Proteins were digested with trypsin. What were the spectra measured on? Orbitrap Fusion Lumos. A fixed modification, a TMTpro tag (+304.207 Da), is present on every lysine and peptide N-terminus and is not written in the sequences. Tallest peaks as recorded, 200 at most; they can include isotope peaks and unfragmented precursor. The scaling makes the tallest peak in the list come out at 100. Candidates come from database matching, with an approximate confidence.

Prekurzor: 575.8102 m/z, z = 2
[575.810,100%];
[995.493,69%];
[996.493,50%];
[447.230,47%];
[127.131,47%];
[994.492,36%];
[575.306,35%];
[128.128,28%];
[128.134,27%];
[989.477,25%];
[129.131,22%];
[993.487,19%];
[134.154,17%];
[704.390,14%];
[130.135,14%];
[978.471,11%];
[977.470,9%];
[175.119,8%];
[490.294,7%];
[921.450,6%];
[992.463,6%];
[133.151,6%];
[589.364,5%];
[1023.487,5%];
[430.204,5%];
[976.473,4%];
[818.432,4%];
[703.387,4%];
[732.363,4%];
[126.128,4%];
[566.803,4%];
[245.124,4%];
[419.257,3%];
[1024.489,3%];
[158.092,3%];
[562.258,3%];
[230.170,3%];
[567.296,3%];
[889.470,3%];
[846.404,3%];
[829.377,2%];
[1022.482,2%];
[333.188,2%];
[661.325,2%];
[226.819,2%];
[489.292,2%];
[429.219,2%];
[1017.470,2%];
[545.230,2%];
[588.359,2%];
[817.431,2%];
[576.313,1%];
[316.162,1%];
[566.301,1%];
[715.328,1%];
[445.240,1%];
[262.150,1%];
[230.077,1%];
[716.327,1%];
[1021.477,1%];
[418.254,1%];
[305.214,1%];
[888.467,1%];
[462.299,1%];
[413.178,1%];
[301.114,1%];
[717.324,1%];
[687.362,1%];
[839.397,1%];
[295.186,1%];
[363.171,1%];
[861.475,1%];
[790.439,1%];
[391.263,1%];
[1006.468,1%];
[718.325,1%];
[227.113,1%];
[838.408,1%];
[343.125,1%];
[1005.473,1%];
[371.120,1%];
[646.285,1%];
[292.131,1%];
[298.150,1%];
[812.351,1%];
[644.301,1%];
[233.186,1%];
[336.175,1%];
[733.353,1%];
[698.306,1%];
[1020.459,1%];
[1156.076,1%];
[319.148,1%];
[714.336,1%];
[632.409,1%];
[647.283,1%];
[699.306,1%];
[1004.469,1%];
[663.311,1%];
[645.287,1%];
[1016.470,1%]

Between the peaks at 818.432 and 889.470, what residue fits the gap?
The observed gap, 71.038, agrees with the residue mass of alanine (A), 71.037.

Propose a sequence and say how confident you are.
NAVDNASR, very high

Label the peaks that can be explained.
reporter ion	126.128
reporter ion	127.131
reporter ion	128.128
reporter ion	128.134
reporter ion	129.131
reporter ion	130.135
reporter ion	133.151
reporter ion	134.154
y1-NH3	158.092
y1	175.119
y2-NH3	245.124
y2	262.150
internal-DNA	301.114
intact tag	305.214
y3-NH3	316.162
y3	333.188
a1	391.263
b1	419.257
y4-H2O	429.219
y4-NH3	430.204
y4	447.230
a2	462.299
b2	490.294
y5-NH3	545.230
y5	562.258
precursor-H2O²⁺	566.803
precursor-NH3²⁺	567.296
precursor²⁺	575.810
precursor²⁺ isotope	576.313
b3	589.364
y6-NH3	644.301
y6	661.325
b4-NH3	687.362
b4	704.390
y7	732.363
a5	790.439
b5	818.432
a6	861.475
b6	889.470

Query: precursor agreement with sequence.
Theoretical m/z 575.8104; mass error -0.4 ppm.

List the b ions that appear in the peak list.
b1, b2, b3, b4, b5 and b6.

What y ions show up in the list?
y1, y2, y3, y4, y5, y6 and y7.

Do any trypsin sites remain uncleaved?
There are none.